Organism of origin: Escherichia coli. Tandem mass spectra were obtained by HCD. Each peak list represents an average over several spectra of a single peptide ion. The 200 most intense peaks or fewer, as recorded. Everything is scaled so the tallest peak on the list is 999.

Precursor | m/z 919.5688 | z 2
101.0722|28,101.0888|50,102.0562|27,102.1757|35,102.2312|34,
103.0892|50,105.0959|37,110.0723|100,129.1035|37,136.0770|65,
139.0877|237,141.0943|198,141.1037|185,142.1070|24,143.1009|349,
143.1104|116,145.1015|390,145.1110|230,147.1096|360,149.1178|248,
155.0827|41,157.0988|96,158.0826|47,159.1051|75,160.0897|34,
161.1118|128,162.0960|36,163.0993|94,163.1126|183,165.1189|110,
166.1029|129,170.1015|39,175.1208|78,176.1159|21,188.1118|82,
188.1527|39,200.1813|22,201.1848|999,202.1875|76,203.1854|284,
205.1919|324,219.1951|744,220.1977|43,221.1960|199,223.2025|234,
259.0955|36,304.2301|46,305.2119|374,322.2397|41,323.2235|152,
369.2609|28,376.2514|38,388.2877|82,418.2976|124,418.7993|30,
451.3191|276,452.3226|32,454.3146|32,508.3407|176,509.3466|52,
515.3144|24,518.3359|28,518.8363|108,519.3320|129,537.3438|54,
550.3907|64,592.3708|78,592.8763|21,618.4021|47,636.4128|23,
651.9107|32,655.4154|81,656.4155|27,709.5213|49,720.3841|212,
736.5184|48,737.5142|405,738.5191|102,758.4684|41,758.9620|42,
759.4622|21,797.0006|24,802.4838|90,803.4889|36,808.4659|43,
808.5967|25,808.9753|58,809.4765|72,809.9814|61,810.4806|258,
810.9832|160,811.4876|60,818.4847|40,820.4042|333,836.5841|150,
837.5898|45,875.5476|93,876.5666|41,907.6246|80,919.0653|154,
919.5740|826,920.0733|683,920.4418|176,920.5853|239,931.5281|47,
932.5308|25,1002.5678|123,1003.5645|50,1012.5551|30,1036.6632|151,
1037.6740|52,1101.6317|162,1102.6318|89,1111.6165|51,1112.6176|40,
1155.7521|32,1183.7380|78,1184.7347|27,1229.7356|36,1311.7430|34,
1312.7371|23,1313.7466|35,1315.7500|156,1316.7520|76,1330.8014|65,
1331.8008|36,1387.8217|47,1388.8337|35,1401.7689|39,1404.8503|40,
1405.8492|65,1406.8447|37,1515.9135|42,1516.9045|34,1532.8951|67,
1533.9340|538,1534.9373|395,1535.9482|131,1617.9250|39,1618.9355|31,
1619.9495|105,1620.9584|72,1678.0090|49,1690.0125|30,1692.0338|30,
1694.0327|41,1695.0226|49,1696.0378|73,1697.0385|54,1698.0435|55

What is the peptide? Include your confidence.
[iTRAQ8plex]-K[iTRAQ8plex]VAEFFGK[iTRAQ8plex] - secure

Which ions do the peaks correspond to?
- 451.3191: y1
- 508.3407: y2
- 655.4154: y3
- 802.4838: y4
- 931.5281: y5
- 1002.5678: y6
- 1101.6317: y7
- 737.5142: b1
- 836.5841: b2
- 907.6246: b3
- 1036.6632: b4
- 518.8363: b4++
- 1183.7380: b5
- 592.3708: b5++
- 1330.8014: b6
- 1387.8217: b7
- 709.5213: a1
- 808.5967: a2
- 1155.7521: a5
- 919.5740: precursor++
- 102.0562: Imm-E
- 305.2119: tag ion
- 452.3226: y1 M+1
- 509.3466: y2 M+1
- 519.3320: b4++ M+1
- 592.8763: b5++ M+1
- 656.4155: y3 M+1
- 738.5191: b1 M+1
- 803.4889: y4 M+1
- 837.5898: b2 M+1
- 920.0733: precursor++ M+1
- 920.5853: precursor++ M+2
- 932.5308: y5 M+1
- 1003.5645: y6 M+1
- 1037.6740: b4 M+1
- 1102.6318: y7 M+1
- 1184.7347: b5 M+1
- 1331.8008: b6 M+1
- 1388.8337: b7 M+1

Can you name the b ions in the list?
b1, b2, b3, b4, b5, b6 and b7.

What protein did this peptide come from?
Chaperone protein DnaK (dnaK, P0A6Y8), residues 352 to 359.

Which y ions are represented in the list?
y1, y2, y3, y4, y5, y6 and y7.

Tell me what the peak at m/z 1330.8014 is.
m/z 1330.8014: b6, the first 6 residues (KVAEFF), charge 1+.